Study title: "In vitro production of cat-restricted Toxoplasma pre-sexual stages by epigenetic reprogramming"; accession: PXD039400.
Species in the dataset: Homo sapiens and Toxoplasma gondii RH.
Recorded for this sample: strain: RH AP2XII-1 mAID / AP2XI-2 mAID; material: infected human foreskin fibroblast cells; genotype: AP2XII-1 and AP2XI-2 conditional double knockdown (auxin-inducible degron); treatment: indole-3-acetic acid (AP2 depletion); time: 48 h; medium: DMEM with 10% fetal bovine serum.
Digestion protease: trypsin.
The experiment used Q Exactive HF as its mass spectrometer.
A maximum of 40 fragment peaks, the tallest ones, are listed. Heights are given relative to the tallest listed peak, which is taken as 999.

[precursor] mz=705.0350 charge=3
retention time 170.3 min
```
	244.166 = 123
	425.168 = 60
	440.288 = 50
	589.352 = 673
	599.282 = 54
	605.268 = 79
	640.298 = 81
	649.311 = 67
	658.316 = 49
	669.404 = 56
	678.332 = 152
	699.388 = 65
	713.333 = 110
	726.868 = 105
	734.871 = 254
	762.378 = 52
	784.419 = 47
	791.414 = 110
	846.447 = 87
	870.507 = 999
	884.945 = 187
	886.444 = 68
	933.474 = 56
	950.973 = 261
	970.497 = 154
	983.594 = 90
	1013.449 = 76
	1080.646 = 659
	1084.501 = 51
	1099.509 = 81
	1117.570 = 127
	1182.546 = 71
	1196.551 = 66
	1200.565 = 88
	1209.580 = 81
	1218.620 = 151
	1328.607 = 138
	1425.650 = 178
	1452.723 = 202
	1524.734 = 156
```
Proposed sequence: LVEW(kyn)IIVQC(cam)GPDVGRPDR
How sure: low, 40%
Measured neutral mass: 2112.083 Da
Fragment annotation: 699.388 is y6, 678.332 is y12 2+, 734.871 is y13 2+, 791.414 is y14 2+, 886.444 is y15 2+, 950.973 is y16 2+